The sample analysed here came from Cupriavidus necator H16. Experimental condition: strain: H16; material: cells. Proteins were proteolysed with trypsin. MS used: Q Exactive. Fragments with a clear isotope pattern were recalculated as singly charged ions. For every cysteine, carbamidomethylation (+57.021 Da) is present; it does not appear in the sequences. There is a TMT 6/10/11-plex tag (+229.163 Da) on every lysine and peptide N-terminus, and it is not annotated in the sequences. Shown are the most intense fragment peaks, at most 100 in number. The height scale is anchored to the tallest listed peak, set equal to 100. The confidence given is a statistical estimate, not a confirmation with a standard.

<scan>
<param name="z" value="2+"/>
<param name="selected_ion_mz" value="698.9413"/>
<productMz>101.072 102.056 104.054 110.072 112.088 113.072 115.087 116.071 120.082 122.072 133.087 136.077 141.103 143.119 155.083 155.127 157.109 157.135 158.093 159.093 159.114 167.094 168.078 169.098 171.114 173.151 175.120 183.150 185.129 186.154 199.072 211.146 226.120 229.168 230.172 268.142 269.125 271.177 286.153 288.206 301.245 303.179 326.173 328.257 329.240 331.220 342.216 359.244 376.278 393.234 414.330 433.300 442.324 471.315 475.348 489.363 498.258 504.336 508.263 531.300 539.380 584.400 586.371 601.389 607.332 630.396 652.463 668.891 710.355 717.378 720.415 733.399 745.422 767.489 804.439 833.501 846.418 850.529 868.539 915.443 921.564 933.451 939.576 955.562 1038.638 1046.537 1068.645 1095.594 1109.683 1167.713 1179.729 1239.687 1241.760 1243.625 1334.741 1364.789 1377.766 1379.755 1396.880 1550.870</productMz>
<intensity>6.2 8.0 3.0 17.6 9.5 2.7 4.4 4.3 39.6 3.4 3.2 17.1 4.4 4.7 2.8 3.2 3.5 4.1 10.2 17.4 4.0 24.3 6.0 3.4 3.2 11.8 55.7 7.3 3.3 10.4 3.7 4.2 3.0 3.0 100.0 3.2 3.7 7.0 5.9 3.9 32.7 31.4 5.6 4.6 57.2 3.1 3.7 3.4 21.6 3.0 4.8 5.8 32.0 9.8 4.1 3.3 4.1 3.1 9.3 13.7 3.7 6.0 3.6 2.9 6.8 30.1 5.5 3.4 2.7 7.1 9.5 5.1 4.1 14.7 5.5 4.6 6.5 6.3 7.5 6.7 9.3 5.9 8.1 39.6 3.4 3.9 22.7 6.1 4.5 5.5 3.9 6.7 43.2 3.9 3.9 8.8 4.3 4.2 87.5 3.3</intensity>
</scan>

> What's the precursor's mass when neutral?
1395.868 Da, i.e. (m/z − 1.00728) × 2.

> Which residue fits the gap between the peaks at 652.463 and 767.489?
The residue matching the gap of 115.026 is aspartate (D), residue mass 115.027.

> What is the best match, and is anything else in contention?
VLPIDTAVALR
Reliability: firm

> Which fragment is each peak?
mz,ion
230.172,cleaved tag
1396.880,parent
329.240,b1
175.120,y1
955.562,y9
301.245,a1
442.324,b2
630.396,y6
1068.645,y10
767.489,b5
158.093,y1-NH3
112.088,imm R-NH3
921.564,b7-H2O
939.576,b7
868.539,b6
271.177,y2-NH3
850.529,b6-H2O
326.173,int(PID)
652.463,b4
414.330,a2
1109.683,b9
745.422,y7
498.258,int(PIDTA)
288.206,y2
342.216,y3-NH3
539.380,b3
157.109,y1-H2O
1038.638,b8
359.244,y3

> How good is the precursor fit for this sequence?
The expected m/z is 698.9399, making the error +2.0 ppm.